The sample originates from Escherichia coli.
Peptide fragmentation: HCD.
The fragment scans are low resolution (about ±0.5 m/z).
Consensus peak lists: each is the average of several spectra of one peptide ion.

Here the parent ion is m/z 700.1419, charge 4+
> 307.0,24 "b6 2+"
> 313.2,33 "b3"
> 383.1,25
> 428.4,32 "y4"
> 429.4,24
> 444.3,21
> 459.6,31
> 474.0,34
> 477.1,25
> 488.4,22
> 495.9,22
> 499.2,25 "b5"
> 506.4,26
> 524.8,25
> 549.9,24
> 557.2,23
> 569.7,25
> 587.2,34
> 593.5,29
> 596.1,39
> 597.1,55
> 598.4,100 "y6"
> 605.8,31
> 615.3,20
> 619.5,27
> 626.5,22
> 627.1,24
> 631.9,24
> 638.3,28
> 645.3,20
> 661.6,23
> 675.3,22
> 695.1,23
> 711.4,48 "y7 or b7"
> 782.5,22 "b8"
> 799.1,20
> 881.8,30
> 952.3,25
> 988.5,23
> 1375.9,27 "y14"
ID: ALQADIVAVQSQVVYGSVGNSIAVPAIK (confidence 90%)
Mods: none | Calculated monoisotopic mass: 2796.5385 Da | Backbone bonds with an ion: 7 of 27 | Protein match: Pyridoxine/pyridoxal/pyridoxamine kinase (pdxK, P40191) | Position in protein: 13-40 | Protein's organism: Escherichia coli